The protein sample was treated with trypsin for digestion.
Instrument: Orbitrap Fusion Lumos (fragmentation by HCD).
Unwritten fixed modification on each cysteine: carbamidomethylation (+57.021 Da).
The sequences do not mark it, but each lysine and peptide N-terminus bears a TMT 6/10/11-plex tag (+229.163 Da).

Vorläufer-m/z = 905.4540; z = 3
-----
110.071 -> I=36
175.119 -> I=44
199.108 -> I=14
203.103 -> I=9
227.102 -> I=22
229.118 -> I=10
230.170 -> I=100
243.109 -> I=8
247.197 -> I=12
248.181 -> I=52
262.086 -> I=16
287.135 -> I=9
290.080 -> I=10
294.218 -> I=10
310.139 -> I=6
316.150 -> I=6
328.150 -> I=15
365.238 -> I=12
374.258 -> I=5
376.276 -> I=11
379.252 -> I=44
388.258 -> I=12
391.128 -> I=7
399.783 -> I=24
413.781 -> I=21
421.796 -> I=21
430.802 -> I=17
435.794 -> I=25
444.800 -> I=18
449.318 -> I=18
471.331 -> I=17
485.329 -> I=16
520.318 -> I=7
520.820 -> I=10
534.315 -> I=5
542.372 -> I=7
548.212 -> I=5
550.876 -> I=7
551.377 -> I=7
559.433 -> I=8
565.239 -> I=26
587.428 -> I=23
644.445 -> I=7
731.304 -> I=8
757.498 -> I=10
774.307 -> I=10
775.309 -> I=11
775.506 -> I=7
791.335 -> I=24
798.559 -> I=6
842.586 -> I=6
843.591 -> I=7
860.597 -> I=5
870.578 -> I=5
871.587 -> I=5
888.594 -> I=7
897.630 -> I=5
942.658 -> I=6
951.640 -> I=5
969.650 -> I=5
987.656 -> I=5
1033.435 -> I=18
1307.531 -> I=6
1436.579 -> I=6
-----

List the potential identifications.
KTSLVIVES(+79.97)ADNQPETCER (0.90); else KTS(+79.97)LVIVESADNQPETCER (0.10)
These differ only in where the modification sits.

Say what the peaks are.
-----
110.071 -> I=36 unknown
175.119 -> I=44 y1
199.108 -> I=14 unknown
203.103 -> I=9 unknown
227.102 -> I=22 unknown
229.118 -> I=10 unknown
230.170 -> I=100 whole tag
243.109 -> I=8 unknown
247.197 -> I=12 unknown
248.181 -> I=52 unknown
262.086 -> I=16 unknown
287.135 -> I=9 y2-NH3
290.080 -> I=10 unknown
294.218 -> I=10 b1^2+
310.139 -> I=6 PET-H2O internal
316.150 -> I=6 unknown
328.150 -> I=15 PET internal
365.238 -> I=12 unknown
374.258 -> I=5 unknown
376.276 -> I=11 unknown
379.252 -> I=44 b3-H2O^2+
388.258 -> I=12 b3^2+
391.128 -> I=7 ETC internal
399.783 -> I=24 unknown
413.781 -> I=21 unknown
421.796 -> I=21 unknown
430.802 -> I=17 unknown
435.794 -> I=25 b4-H2O^2+
444.800 -> I=18 b4^2+
449.318 -> I=18 unknown
471.331 -> I=17 unknown
485.329 -> I=16 b5-H2O^2+
520.318 -> I=7 unknown
520.820 -> I=10 unknown
534.315 -> I=5 unknown
542.372 -> I=7 unknown
548.212 -> I=5 y4-NH3
550.876 -> I=7 b6^2+
551.377 -> I=7 b6^2+ iso1
559.433 -> I=8 a1
565.239 -> I=26 y4
587.428 -> I=23 b1
644.445 -> I=7 unknown
731.304 -> I=8 unknown
757.498 -> I=10 b3-H2O
774.307 -> I=10 y6-NH3
775.309 -> I=11 unknown
775.506 -> I=7 b3
791.335 -> I=24 y6
798.559 -> I=6 unknown
842.586 -> I=6 unknown
843.591 -> I=7 unknown
860.597 -> I=5 a4
870.578 -> I=5 b4-H2O
871.587 -> I=5 b4-H2O iso1
888.594 -> I=7 b4
897.630 -> I=5 unknown
942.658 -> I=6 unknown
951.640 -> I=5 unknown
969.650 -> I=5 b5-H2O
987.656 -> I=5 b5
1033.435 -> I=18 y8
1307.531 -> I=6 unknown
1436.579 -> I=6 unknown
-----